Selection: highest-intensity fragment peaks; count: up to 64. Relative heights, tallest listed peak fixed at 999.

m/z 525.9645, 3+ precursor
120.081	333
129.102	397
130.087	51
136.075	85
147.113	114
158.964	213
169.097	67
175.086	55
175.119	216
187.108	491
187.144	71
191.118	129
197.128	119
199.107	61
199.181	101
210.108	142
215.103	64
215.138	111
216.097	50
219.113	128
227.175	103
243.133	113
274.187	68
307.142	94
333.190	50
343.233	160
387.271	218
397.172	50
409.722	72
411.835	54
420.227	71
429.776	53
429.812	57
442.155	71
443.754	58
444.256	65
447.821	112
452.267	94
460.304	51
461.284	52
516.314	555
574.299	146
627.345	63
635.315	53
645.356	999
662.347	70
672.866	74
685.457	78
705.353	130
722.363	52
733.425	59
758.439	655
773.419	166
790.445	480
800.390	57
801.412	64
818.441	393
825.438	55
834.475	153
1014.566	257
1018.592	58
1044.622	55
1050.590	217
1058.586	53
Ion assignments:
175.119 y1 +R
274.187 y2 +V
387.271 y3 +I
516.314 y4 +E
645.356 y5 +E
758.439 y6 +L
333.190 b3 +KGF
461.284 b4 +K
705.353 b6 +DE
818.441 b7 +I
409.722 b7 2+
627.345 y5-H2O
169.097 b2-NH3
444.256 b4-NH3
801.412 b7-NH3
790.445 a7
199.181 internal IL-CO
215.138 internal EI-CO
227.175 internal IL
243.133 internal EI
120.081 immonium F
Assignment: KGFKDEILEEIVR
Confidence in the match: 99%
PTMs: none
Elemental formula: C71H118N18O22
Mass error: +3.1 ppm
Explained intensity: 51%
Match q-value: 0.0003
Measured neutral mass: 1574.872 Da

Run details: Sample organism: Nitrososphaera viennensis EN76. Sample details: strain: EN76; material: membrane fraction; medium: freshwater medium with ammonium chloride and pyruvate; setting: continuous bioreactor culture; extract: n-dodecyl-beta-D-maltoside solubilised membrane proteins, gel bands. Peptides were produced with trypsin as the protease. MS used: Q Exactive HF. Where isotope peaks gave a fragment's charge, it was converted to its singly charged m/z.